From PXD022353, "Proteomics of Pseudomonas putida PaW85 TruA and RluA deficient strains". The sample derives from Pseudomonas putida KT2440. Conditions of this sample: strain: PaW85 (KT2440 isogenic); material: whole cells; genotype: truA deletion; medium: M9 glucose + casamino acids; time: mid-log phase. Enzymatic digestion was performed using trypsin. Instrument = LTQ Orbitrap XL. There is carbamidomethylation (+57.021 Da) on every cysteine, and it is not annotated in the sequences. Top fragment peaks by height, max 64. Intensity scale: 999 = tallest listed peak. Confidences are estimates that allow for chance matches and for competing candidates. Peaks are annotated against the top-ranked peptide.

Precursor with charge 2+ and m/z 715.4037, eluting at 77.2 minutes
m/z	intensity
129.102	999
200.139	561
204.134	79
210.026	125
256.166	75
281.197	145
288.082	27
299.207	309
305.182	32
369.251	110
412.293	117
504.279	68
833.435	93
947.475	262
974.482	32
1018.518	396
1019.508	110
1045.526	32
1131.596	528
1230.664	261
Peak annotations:
| m/z | ion |
|---|---|
| 129.102 | y1-H2O |
| 200.139 | b2 |
| 1131.596 | y11 |
| 1018.518 | y10 |
| 299.207 | b3 |
| 947.475 | y9 |
| 1230.664 | y12 |
| 281.197 | b3-H2O |
| 412.293 | b4 |
| 833.435 | y8 |
| 204.134 | y2 |
| 504.279 | y5 |
| 305.182 | y3 |
Call: AKVLANTLDQATGK
Assignment confidence: 99%
Elemental formula: C61H108N18O21
Error: -0.6 ppm
Explained intensity: 88%
Bond coverage: 8 of 13
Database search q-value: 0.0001
Organism: Pseudomonas putida